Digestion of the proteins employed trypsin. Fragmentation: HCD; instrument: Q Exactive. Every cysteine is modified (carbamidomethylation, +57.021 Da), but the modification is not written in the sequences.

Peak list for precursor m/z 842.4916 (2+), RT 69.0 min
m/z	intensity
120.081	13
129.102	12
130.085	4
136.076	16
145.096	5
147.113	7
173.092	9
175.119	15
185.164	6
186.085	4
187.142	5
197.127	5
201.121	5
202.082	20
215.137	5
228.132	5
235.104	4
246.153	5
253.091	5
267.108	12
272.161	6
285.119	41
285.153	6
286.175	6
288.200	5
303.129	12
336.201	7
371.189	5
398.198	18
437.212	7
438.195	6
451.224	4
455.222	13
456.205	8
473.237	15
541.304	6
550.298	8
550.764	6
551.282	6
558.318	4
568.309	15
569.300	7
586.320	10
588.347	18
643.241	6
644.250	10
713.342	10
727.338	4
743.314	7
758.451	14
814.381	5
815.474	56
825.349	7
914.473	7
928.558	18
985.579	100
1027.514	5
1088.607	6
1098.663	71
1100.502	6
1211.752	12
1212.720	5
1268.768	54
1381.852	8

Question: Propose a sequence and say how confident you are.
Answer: {"NSTIGIIGLGGIGTAIAR": "99%"}

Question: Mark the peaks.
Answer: {"y1 +R": 175.119, "y2 +A": 246.153, "y6": 588.347, "y8 +GI": 758.451, "y9 +G": 815.474, "y10 +L": 928.558, "y11 +G": 985.579, "y12 +I": 1098.663, "y13 +I": 1211.752, "y14 +G": 1268.768, "y15 +I": 1381.852, "b2 +NS": 202.082, "b3 +T": 303.129, "b5 +IG": 473.237, "b6 +I": 586.320, "b3-18": 285.119, "b5-18": 455.222, "b5-17": 456.205, "b6-18": 568.309, "internal-TA-28": 145.096, "internal-TA": 173.092, "internal-TI-28": 187.142, "internal-TI-18": 197.127, "internal-TI": 215.137, "internal-TIG": 272.161, "internal-GLGG": 285.153, "internal-TAI": 286.175}

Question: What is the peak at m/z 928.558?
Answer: For m/z 928.558, the assignment is y10: the last 10 residues (LGGIGTAIAR), charge 1+.

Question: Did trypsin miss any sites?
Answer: There are none.

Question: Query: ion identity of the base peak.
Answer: Ion y11 is the peak at m/z 985.579: the last 11 residues (GLGGIGTAIAR), charge 1+.

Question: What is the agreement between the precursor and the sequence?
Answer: The m/z should be 842.4912 in theory, so the error is +0.4 ppm.